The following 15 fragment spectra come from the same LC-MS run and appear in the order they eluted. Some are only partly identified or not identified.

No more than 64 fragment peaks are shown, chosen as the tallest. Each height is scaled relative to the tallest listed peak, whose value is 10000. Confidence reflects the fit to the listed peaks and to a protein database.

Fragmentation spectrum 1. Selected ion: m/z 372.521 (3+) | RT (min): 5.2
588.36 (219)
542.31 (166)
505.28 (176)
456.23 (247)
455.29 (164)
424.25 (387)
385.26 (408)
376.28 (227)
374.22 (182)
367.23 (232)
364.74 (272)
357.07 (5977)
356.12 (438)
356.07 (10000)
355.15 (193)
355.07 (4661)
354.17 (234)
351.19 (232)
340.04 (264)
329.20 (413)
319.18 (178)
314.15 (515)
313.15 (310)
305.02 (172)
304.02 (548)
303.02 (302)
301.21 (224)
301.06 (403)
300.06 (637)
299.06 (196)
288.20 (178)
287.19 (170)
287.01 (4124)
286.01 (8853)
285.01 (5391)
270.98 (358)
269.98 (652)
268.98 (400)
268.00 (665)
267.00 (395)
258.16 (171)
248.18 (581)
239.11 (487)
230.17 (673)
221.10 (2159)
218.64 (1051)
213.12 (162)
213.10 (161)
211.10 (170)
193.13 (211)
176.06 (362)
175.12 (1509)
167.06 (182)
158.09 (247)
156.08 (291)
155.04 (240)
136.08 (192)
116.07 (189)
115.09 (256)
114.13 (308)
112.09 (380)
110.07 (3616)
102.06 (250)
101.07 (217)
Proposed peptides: unknown
Measured neutral mass: 1114.541 Da

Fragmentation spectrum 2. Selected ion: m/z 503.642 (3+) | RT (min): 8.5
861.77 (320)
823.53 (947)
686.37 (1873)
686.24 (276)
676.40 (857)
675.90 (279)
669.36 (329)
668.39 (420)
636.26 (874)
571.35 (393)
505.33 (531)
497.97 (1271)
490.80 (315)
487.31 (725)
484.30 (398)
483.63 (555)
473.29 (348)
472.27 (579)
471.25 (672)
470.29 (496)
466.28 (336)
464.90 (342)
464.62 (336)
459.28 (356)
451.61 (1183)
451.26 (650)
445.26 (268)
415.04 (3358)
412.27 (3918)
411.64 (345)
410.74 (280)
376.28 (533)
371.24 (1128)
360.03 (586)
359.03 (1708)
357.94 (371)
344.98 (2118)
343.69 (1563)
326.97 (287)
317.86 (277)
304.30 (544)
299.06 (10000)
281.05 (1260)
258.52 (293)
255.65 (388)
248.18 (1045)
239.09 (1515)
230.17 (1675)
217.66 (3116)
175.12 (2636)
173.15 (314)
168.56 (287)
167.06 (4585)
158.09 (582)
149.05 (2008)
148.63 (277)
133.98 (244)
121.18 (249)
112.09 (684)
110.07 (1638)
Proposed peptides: none found
Measured neutral mass: 1507.904 Da

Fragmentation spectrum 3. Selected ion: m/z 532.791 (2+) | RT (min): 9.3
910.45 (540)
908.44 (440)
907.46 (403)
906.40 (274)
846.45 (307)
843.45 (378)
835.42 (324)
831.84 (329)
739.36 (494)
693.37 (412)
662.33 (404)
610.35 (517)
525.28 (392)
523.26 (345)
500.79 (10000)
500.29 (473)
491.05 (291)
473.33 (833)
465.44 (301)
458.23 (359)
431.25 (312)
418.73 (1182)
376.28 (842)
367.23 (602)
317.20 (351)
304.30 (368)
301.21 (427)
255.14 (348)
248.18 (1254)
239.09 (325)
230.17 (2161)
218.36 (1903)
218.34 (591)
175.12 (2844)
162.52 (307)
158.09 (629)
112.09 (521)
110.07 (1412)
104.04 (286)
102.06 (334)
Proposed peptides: unidentified
Measured neutral mass: 1063.567 Da

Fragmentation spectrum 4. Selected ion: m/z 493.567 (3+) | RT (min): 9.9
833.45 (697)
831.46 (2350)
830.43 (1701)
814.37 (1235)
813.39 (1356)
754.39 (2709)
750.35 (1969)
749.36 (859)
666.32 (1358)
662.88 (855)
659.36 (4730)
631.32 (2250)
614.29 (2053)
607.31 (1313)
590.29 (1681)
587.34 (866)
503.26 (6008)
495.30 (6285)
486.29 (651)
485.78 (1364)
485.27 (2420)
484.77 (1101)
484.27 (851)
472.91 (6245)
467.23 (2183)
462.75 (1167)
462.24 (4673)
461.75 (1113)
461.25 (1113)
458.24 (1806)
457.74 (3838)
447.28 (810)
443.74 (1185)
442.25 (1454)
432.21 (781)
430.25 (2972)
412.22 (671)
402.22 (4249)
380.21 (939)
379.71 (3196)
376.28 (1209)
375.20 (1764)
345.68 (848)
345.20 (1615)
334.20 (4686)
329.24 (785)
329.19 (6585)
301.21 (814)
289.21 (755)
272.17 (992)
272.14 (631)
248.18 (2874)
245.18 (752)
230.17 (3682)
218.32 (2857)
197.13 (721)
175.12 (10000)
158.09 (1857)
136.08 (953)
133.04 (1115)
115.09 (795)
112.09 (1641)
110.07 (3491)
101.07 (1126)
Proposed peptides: {"(+229.16)-DPPC(+57.02)NPHC(+57.02)PR": 0.80, "none of these": 0.20}
Measured neutral mass: 1477.679 Da
Explained peaks: 110.07 immonium H | 112.09 immonium R-NH3 | 133.04 immonium C(cam) | 158.09 y_1-NH3 | 175.12 y_1 | 230.17 cleaved tag | 272.17 y_2 | 345.20 b_1 | 432.21 y_3 | 442.25 b_2 | 666.32 y_5 | 813.39 b_5

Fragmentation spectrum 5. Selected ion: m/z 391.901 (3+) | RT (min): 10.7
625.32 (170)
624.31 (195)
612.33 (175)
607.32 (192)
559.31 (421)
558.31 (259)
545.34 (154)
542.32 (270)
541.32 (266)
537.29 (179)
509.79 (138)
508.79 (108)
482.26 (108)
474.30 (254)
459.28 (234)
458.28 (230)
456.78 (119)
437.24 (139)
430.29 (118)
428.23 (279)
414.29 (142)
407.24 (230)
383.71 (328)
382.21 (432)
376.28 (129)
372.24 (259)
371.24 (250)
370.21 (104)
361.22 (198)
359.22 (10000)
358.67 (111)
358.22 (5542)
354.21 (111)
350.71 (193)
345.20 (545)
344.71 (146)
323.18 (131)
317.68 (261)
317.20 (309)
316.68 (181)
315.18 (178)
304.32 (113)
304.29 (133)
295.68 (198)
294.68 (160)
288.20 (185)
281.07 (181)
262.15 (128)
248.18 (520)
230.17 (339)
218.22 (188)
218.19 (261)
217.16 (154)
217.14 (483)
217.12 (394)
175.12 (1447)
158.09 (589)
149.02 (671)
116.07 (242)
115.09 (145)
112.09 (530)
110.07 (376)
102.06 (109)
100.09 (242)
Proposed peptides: {"(+229.16)-RNEALVSR": 0.70, "none of these": 0.30}
Measured neutral mass: 1172.681 Da
Explained peaks: 102.06 immonium E | 112.09 immonium R-NH3 | 158.09 y_1-NH3 | 175.12 y_1 | 230.17 cleaved tag | 262.15 y_2 | 315.18 b_3++ | 361.22 y_3 | 407.24 b_5++ | 456.78 b_6++ | 474.30 y_4 | 545.34 y_5 | 612.33 b_3-NH3

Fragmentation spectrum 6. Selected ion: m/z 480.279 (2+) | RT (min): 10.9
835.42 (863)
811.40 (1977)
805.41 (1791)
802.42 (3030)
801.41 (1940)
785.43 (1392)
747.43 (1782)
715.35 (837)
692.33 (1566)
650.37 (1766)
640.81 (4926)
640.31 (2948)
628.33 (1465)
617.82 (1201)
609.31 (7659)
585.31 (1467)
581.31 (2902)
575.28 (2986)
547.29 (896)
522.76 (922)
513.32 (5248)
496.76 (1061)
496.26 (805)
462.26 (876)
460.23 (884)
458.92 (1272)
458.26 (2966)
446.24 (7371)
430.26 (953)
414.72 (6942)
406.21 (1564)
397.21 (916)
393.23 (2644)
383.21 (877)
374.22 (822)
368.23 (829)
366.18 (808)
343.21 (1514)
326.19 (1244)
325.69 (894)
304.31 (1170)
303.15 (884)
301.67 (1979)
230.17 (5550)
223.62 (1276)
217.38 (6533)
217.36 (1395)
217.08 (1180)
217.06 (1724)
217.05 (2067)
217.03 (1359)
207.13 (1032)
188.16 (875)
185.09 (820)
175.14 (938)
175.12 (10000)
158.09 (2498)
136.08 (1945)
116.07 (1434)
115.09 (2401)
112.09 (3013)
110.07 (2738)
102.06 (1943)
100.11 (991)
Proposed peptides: no reliable match
Measured neutral mass: 958.543 Da

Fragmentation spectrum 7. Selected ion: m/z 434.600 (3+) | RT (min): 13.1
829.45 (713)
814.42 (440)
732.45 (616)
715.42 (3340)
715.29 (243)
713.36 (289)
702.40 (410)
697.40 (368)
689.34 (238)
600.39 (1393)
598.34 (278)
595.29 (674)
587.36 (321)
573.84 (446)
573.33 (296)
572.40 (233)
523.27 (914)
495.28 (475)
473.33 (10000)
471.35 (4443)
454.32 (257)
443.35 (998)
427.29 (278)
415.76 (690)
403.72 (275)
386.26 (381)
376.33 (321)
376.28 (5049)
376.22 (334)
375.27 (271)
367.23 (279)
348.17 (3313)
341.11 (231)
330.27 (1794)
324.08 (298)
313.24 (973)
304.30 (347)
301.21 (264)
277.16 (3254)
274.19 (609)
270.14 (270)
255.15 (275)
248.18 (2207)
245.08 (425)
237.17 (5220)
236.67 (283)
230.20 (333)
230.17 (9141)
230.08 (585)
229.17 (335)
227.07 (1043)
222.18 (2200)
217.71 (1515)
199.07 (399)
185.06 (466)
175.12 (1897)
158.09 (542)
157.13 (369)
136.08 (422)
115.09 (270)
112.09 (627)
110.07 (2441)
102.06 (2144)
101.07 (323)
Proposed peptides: {"(+229.16)-LSLGDNPK(+229.16)": 0.40, "none of these": 0.60}
Measured neutral mass: 1300.778 Da
Explained peaks: 230.17 cleaved tag | 237.17 y_2++ | 376.28 y_1 | 473.33 y_2 | 572.40 a_4 | 587.36 y_3 | 600.39 b_4 | 697.40 b_5-H2O | 702.40 y_4 | 715.42 b_5 | 829.45 b_6

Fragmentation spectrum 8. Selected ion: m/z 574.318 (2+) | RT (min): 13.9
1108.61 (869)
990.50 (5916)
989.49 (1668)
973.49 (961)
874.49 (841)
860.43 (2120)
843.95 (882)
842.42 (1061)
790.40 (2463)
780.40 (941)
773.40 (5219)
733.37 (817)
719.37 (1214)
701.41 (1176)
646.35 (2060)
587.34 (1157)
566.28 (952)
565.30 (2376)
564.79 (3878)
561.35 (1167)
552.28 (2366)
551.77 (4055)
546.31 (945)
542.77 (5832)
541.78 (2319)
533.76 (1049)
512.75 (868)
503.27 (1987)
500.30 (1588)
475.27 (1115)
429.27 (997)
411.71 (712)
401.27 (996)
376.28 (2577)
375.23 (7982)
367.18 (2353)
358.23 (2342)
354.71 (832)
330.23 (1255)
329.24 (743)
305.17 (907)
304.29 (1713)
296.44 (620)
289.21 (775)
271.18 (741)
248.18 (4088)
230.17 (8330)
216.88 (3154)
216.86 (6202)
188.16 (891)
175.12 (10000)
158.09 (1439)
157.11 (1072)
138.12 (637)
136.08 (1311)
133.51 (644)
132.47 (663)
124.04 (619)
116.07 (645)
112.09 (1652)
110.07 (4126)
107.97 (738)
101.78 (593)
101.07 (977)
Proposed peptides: {"(+229.16)-QAASADSLR": 0.90}
Measured neutral mass: 1146.621 Da
Explained peaks: 101.07 immonium Q | 112.09 immonium R-NH3 | 157.11 y_1-H2O | 158.09 y_1-NH3 | 175.12 y_1 | 230.17 cleaved tag | 271.18 y_2-NH3 | 330.23 a_1 | 358.23 b_1 | 375.23 y_3 | 401.27 a_2 | 429.27 b_2 | 500.30 b_3 | 587.34 b_4 | 719.37 y_7 | 773.40 b_6 | 790.40 y_8 | 842.42 b_7-H2O | 860.43 b_7

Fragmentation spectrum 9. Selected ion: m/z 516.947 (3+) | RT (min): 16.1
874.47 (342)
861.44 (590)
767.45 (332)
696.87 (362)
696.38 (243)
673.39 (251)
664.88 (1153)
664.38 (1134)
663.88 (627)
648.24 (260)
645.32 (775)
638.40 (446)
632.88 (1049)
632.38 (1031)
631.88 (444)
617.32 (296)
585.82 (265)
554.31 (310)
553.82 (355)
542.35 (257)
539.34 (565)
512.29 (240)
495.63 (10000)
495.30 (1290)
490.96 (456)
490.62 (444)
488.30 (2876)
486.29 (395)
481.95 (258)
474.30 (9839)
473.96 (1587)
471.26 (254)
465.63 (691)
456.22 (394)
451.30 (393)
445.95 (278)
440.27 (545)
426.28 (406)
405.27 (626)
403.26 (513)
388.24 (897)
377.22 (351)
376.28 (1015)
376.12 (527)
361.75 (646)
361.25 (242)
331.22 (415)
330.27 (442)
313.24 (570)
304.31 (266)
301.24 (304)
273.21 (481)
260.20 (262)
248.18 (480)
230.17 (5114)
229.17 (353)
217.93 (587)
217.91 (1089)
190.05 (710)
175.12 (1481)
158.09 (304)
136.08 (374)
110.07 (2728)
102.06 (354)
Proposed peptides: {"(+229.16)-DYHHEVYK(+229.16)": 0.60, "none of these": 0.40}
Measured neutral mass: 1547.819 Da
Explained peaks: 102.06 immonium E | 110.07 immonium H | 136.08 immonium Y | 230.17 cleaved tag | 376.28 y_1 | 456.22 b_5++ | 512.29 y_6-H2O++ | 539.34 y_2 | 617.32 a_3 | 638.40 y_3 | 645.32 b_3 | 767.45 y_4

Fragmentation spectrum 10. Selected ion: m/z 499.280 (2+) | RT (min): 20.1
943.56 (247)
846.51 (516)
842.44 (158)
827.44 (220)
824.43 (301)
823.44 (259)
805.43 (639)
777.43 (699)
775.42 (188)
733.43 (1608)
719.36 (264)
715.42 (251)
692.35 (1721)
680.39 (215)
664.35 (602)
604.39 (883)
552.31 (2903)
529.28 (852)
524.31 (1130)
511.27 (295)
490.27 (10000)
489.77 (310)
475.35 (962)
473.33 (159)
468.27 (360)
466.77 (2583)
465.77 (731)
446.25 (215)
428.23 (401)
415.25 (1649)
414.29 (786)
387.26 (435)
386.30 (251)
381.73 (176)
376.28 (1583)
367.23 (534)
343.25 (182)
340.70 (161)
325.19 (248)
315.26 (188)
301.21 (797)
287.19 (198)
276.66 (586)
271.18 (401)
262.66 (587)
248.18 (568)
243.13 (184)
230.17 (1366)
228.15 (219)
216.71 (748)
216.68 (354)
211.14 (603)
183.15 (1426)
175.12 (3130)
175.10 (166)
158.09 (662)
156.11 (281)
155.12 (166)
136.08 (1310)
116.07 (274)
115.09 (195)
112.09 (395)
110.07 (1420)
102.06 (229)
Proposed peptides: no peptide assigned
Measured neutral mass: 996.545 Da
A peptide near this m/z would explain some peaks: (+229.16)-GQHPLEEVK(+229.16) (3+), giving 376.28 y_1 | 415.25 b_2 | 475.35 y_2 | 552.31 b_3 | 604.39 y_3 | 733.43 y_4 | 846.51 y_5 | 943.56 y_6

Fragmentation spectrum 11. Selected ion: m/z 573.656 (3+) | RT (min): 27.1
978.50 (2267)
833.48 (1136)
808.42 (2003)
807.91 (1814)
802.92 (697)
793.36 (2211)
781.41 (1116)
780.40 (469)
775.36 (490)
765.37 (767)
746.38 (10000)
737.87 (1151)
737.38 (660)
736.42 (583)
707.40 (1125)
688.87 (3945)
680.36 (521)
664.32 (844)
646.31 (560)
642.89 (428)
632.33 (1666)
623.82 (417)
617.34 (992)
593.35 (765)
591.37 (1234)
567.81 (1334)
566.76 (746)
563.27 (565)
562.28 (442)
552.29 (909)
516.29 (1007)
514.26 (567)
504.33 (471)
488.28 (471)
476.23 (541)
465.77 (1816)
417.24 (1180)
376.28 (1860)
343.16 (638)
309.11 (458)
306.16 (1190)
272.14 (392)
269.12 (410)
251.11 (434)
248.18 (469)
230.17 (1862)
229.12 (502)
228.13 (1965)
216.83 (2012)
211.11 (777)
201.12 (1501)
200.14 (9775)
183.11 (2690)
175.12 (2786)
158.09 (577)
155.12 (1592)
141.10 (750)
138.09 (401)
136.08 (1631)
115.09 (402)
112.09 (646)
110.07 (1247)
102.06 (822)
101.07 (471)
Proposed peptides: {"(+229.16)-DGSK(+229.16)EPIVEMR": 0.60, "none of these": 0.40}
Measured neutral mass: 1717.946 Da
Explained peaks: 102.06 immonium E | 112.09 immonium R-NH3 | 158.09 y_1-NH3 | 175.12 y_1 | 230.17 cleaved tag | 306.16 y_2 | 488.28 b_5++ | 593.35 b_7++ | 642.89 b_8++ | 707.40 b_9++

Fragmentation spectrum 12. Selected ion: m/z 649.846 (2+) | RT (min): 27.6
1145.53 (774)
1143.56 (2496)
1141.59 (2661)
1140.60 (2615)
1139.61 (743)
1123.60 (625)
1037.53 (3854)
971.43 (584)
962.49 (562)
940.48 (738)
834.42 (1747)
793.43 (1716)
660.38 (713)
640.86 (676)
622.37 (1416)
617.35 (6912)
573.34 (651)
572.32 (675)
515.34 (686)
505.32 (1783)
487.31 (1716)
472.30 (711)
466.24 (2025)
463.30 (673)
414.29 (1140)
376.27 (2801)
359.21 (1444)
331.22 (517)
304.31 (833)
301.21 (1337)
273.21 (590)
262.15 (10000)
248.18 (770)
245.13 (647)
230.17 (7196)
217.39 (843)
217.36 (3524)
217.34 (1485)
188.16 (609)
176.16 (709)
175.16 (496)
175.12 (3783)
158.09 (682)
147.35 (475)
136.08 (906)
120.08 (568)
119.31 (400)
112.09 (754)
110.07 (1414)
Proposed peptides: {"(+229.16)-ELTSVYDSR": 0.80, "none of these": 0.20}
Measured neutral mass: 1297.677 Da
Explained peaks: 112.09 immonium R-NH3 | 136.08 immonium Y | 158.09 y_1-NH3 | 175.12 y_1 | 230.17 cleaved tag | 245.13 y_2-NH3 | 262.15 y_2 | 331.22 a_1 | 359.21 b_1 | 472.30 b_2 | 573.34 b_3 | 660.38 b_4 | 940.48 y_8 | 1037.53 b_7

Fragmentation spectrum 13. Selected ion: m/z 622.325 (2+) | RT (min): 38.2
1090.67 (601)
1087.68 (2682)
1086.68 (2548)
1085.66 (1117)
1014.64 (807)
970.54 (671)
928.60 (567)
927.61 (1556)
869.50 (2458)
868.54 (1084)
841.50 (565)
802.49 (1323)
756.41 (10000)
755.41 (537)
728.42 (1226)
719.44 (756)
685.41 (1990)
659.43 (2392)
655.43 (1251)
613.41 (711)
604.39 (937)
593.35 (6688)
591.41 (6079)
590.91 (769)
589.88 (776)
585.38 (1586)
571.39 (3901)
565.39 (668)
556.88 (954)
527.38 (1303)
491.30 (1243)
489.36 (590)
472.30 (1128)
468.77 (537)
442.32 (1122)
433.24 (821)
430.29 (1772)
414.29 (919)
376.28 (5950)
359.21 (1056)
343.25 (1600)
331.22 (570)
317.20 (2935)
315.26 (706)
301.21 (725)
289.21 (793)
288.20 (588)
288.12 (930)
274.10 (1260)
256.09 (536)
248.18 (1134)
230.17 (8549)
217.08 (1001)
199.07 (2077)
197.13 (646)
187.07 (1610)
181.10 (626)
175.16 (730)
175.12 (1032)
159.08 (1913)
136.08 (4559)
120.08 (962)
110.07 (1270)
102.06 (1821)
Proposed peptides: unidentified
Measured neutral mass: 1242.635 Da

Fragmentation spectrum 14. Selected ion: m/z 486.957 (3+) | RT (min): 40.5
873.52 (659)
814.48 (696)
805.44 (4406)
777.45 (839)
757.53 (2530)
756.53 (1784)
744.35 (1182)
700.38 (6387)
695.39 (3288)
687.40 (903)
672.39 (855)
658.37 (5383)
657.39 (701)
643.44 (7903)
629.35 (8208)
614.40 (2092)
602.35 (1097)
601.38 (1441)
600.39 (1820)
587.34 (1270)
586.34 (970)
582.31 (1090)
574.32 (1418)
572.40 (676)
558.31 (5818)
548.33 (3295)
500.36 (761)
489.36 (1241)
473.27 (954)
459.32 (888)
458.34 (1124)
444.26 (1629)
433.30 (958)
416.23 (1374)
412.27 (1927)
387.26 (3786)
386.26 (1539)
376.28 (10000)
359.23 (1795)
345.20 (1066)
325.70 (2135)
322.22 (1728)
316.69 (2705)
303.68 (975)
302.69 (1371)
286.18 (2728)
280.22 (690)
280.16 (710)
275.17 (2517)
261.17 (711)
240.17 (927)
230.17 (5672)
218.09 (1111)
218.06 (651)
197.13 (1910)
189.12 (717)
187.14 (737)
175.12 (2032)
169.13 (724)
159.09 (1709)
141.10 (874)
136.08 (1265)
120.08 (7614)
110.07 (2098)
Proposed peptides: no confident match
Measured neutral mass: 1457.849 Da

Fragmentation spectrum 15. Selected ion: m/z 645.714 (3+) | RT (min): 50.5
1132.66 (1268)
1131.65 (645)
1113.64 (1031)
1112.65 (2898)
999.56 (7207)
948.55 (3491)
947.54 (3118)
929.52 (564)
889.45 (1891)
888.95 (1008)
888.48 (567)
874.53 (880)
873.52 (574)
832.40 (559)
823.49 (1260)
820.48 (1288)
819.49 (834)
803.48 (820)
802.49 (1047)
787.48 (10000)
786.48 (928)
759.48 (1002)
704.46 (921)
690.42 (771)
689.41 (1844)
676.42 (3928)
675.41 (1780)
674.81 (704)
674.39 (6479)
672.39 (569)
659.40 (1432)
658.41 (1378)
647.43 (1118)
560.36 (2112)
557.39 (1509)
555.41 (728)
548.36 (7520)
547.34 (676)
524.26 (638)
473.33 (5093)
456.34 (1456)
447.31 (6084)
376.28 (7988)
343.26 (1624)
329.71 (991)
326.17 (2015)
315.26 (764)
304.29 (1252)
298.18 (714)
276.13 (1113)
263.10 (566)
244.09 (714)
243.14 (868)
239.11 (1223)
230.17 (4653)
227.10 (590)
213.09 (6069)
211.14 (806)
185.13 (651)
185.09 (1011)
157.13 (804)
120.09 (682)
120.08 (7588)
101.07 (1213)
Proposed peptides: {"(+229.16)-LTTELPDLFQTAK(+229.16)": 0.99}
Measured neutral mass: 1934.120 Da
Explained peaks: 101.07 immonium Q | 120.08 immonium F | 185.09 PD-CO internal | 211.14 LP internal | 213.09 PD internal | 230.17 cleaved tag | 243.14 EL internal | 276.13 FQ internal | 315.26 a_1 | 326.17 LPD internal | 329.71 y_4-H2O++ | 343.26 b_1 | 376.28 y_1 | 447.31 y_2 | 548.36 y_3 | 658.41 y_4-H2O | 659.40 y_4-NH3 | 674.39 b_4 | 676.42 y_4 | 759.48 a_5 | 787.48 b_5 | 823.49 y_5 | 999.56 b_7 | 1112.65 b_8
Looks chimeric with: (+229.16)-ILTFDQLALESPK(+229.16) (3+), giving 456.34 b_2 | 473.33 y_2 | 557.39 b_3 | 560.36 y_3 | 689.41 y_4 | 704.46 b_4 | 802.49 y_5 | 819.49 b_5 | 947.54 b_6

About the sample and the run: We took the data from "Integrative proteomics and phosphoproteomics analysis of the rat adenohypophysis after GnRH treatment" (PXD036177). Sample from Rattus norvegicus. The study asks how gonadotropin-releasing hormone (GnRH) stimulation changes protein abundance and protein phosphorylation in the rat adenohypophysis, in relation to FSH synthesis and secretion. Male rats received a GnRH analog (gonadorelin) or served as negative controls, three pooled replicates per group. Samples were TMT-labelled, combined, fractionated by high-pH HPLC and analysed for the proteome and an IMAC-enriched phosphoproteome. Experimental condition: material: adenohypophysis; multiplexed conditions: negative control and GnRH (gonadorelin) treated. Digestion was done with trypsin. The instrument was Q Exactive HF, and the fragmentation method was HCD.